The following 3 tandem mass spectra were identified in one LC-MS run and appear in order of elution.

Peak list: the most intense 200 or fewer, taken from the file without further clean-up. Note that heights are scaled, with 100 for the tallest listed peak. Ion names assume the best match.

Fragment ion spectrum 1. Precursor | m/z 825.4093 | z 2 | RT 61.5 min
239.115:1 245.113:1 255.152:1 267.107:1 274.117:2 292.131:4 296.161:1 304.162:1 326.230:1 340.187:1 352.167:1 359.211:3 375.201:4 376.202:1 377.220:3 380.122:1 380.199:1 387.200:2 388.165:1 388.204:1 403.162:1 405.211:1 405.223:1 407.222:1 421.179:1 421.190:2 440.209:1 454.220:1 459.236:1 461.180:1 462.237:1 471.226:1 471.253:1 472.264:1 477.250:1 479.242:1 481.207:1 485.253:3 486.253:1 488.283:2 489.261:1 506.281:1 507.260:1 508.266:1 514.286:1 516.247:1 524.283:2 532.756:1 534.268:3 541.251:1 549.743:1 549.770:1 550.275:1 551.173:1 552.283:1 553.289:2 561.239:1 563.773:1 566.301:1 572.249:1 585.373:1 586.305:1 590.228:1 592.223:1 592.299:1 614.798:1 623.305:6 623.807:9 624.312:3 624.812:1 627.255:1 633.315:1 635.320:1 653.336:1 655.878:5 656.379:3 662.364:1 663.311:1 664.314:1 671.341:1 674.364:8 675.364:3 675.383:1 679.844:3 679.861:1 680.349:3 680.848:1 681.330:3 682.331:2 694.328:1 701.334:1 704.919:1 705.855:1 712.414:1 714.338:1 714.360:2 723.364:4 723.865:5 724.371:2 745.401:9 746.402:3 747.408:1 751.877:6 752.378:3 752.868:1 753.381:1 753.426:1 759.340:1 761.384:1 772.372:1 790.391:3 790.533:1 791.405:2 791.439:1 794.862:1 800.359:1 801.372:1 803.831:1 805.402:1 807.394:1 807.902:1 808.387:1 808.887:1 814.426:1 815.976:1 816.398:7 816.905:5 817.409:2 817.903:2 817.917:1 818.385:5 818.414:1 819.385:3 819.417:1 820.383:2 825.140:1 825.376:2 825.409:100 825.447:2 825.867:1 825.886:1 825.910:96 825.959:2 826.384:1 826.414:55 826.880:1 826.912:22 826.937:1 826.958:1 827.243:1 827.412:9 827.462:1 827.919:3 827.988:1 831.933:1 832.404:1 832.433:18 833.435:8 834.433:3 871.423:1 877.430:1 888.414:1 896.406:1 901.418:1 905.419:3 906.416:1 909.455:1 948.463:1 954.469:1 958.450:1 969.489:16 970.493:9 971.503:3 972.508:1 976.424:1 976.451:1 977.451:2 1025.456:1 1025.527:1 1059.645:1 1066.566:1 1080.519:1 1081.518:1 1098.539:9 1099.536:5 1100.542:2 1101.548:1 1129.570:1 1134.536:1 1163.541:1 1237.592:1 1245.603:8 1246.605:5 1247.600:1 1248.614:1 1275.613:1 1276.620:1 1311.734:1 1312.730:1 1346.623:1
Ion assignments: y2 304.16; y3 375.20; y4 488.28; y5 674.36; y6 745.40; y7 832.43; y8 969.49; y8(2+) 485.25; y9 1098.54; y9(2+) 549.77; y10 1245.60; y10(2+) 623.31; y11(2+) 679.84; y12(2+) 723.36; y13(2+) 751.88; b3 292.13; b4 405.21; b5 552.28; b6 681.33; b7 818.39; b8 905.42; b9 976.45; b11 1275.61; y4-NH3 471.25; y7-H2O 814.43; y9-H2O 1080.52; y9-NH3(2+) 541.25; y10-NH3(2+) 614.80; y11-NH3(2+) 671.34; y12-H2O(2+) 714.36; b3-H2O 274.12; b4-H2O 387.20; b5-H2O 534.27; b6-H2O 663.31; b9-H2O 958.45; a4 377.22; a7 790.39; a9 948.46; prec-H2O(2+) 816.40; prec(2+) 825.41; y3 M+1 376.20; b4-H2O M+1 388.20; y9(2+) M+1 550.28; y10(2+) M+1 623.81; y10(2+) M+2 624.31; y10(2+) M+3 624.81; b6-H2O M+1 664.31; y5 M+1 675.36; y11(2+) M+1 680.35; y11(2+) M+2 680.85; b6 M+1 682.33; y12(2+) M+1 723.87; y12(2+) M+2 724.37; y6 M+1 746.40; y6 M+2 747.41; y13(2+) M+1 752.38; prec-H2O(2+) M+1 816.91; prec-H2O(2+) M+2 817.41; prec-H2O(2+) M+3 817.90; prec-H2O(2+) M+3 817.92; b7 M+1 819.39; b7 M+2 820.38; y7 M+1 833.44; y7 M+2 834.43; b8 M+1 906.42; y8 M+1 970.49; y8 M+2 971.50; y8 M+3 972.51; y9-H2O M+1 1081.52; y9 M+1 1099.54; y9 M+2 1100.54; y9 M+3 1101.55; y10 M+1 1246.61; y10 M+2 1247.60; y10 M+3 1248.61; b11 M+1 1276.62
Best candidate: FGSIFEHSAWIAER - 99%
PTMs: none
Precursor neutral mass: 1648.804 Da

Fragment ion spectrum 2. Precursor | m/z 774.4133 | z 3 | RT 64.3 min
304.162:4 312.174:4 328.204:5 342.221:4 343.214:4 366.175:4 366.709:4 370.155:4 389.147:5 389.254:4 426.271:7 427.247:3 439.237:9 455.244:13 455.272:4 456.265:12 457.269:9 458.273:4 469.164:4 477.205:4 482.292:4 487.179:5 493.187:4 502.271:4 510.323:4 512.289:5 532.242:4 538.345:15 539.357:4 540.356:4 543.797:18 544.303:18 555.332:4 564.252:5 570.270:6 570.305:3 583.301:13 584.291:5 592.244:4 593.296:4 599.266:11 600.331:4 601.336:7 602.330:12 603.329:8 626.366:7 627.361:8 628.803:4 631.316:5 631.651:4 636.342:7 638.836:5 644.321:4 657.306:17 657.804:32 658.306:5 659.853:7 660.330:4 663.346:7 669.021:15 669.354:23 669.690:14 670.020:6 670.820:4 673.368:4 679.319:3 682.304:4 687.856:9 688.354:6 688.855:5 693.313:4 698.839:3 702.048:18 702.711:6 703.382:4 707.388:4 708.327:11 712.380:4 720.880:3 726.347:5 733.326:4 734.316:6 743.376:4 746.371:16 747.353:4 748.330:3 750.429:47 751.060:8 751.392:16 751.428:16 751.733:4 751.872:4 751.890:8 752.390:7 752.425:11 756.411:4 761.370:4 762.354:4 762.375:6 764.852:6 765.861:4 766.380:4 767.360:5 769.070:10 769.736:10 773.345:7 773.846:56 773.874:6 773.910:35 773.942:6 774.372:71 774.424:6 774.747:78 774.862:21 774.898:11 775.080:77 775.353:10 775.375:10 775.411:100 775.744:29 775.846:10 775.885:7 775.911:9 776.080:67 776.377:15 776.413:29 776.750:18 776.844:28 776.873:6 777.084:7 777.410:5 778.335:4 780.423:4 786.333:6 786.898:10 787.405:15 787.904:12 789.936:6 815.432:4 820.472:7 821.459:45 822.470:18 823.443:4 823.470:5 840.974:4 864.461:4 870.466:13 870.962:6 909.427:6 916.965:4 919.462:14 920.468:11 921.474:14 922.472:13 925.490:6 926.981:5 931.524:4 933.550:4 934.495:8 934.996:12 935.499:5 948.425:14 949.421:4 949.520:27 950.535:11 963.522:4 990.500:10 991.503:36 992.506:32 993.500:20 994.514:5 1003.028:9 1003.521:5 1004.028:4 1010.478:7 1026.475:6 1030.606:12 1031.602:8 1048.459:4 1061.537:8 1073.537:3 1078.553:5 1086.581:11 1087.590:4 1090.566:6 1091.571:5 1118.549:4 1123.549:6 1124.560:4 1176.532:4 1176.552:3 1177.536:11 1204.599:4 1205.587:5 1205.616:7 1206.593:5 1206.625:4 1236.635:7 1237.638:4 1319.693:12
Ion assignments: y2 312.17; y4 538.35; y7 820.47; b4 455.24; b5 583.30; b6 746.37; b7 909.43; b8 1010.48; b9 1123.55; b10 1236.64; b12(2+) 751.39; b13(2+) 786.90; y6-NH3(2+) 366.71; y8-NH3 931.52; y15-NH3(2+) 925.49; a4 427.25; b13(2+) M+1 787.41; b13(2+) M+2 787.90; b9 M+1 1124.56; b10 M+1 1237.64
Best candidate: AFVHQYYTLLHQAPNLLHR - 90%
PTMs: none
Precursor neutral mass: 2320.218 Da

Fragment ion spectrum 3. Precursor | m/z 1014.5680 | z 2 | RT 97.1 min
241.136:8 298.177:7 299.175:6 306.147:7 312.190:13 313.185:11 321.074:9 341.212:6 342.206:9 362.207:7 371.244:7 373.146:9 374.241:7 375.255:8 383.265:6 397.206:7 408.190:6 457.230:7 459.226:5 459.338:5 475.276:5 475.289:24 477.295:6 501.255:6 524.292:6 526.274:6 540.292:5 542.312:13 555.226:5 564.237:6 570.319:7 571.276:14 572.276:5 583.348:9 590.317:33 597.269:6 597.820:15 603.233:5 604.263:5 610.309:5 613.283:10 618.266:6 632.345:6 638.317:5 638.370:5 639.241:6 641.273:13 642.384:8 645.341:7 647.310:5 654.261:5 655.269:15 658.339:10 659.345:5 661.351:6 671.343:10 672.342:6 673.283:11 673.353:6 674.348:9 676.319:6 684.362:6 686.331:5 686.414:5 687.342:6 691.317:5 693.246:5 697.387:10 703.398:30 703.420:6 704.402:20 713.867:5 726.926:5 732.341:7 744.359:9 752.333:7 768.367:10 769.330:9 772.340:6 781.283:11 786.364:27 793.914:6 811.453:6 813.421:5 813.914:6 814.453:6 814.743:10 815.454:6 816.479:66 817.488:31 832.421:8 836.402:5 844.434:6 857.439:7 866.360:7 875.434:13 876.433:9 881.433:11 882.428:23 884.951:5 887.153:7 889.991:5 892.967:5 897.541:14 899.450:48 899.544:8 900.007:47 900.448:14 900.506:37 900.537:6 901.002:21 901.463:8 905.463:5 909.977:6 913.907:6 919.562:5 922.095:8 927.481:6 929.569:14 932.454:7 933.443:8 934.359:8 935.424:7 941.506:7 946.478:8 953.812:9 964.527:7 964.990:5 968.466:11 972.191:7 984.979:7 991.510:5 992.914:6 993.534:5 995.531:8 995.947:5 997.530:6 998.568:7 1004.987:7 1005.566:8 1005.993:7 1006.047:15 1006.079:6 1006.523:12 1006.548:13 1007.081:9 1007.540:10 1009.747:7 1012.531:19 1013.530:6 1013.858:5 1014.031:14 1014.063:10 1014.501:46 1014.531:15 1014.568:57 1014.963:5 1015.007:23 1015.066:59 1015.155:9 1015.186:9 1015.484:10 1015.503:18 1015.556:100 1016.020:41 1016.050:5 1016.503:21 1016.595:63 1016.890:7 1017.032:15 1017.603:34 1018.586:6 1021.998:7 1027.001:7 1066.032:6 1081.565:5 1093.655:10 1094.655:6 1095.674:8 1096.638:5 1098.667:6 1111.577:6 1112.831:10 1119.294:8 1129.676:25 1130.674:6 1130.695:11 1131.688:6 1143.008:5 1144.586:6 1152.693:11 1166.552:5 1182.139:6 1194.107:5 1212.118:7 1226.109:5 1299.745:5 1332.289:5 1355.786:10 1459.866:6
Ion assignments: y3 362.21; y4 475.29; y5 590.32; y6 703.40; y7 816.48; y8 929.57; y9 1016.60; y10 1129.68; b3 342.21; b4 457.23; b5 571.28; b7 786.36; b8 899.45; b9 1012.53; y16-NH3(2+) 892.97; b6-NH3 641.27; b7-H2O 768.37; b7-NH3 769.33; b8-H2O 881.43; b8-NH3 882.43; b10-H2O 1081.57; prec-H2O(2+) 1005.57; prec-NH3(2+) 1006.05; prec(2+) 1014.57; b5 M+1 572.28; y6 M+1 704.40; y7 M+1 817.49; b8 M+1 900.45; prec-NH3(2+) M+1 1006.55; b9 M+1 1013.53; prec(2+) M+1 1015.07; y9 M+1 1017.60; y10 M+1 1130.67
Best candidate: LLDDNSQLISLILDLQSK - 99%
PTMs: none
Precursor neutral mass: 2027.121 Da

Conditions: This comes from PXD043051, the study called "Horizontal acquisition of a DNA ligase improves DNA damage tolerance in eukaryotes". The sample was sourced from Adineta vaga. Experimental condition: material: whole animal soluble protein extract. The peptides result from digestion with trypsin. Instrument | timsTOF Pro.